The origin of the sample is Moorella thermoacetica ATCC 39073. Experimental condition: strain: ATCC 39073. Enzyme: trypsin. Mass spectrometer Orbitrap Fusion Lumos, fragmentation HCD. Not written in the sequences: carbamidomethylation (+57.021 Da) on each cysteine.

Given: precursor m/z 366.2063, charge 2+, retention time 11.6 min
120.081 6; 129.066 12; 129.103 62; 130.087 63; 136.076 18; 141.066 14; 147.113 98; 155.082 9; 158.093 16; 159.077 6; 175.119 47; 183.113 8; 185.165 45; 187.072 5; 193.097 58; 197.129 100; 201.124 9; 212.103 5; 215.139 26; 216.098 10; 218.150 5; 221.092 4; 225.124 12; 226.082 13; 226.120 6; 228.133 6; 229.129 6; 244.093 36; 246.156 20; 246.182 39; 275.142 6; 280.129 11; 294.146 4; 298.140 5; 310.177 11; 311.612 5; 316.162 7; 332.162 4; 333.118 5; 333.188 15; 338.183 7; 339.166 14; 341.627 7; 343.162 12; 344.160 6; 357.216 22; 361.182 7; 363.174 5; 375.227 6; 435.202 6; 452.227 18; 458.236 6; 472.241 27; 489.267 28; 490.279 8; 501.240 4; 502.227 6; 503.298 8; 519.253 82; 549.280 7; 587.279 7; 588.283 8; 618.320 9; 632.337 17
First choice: VIGESAR
Probability correct: 0.98
Modifications: none | Calculated mass: 730.3974 Da | Error: +0.9 ppm | Explained intensity: 23% | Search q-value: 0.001 | Neutral mass: 730.398 Da
Assignments: 158.093 y1-NH3, 175.119 y1, 185.165 a2, 229.129 y2-NH3, 246.156 y2, 316.162 y3-NH3, 333.188 y3, 501.240 y5-H2O, 502.227 y5-NH3, 519.253 y5, 632.337 y6